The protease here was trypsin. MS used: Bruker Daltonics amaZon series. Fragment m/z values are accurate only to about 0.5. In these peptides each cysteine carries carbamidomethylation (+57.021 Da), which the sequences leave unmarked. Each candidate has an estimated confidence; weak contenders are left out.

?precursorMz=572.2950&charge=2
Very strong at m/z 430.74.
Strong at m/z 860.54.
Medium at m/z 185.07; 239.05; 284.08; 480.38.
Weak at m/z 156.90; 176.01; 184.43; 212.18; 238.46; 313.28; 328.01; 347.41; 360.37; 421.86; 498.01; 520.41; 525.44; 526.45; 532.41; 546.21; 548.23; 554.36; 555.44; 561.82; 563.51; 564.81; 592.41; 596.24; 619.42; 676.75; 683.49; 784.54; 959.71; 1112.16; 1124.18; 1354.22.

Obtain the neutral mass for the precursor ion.
M = (m/z − 1.00728) × 2 = 1142.575 Da.

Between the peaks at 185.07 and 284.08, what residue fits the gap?
The difference is 99.01, which corresponds to valine (V), residue mass 99.07.

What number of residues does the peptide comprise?
Number of residues: 12.

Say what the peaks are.
b2+ at 185.07 | b3+ at 284.08 | y3+ at 360.37 | y9-H2O++ at 421.86 | y9++ at 430.74 | y10++ at 480.38 | b6+ at 525.44 | p-H2O++ at 563.51 | y6+ at 619.42 | b8+ at 683.49 | b9+ at 784.54 | y9+ at 860.54

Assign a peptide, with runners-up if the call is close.
AIVPSGASTGQR
Assignment confidence: very strong, 99%

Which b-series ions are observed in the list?
b2, b3, b6, b8 and b9.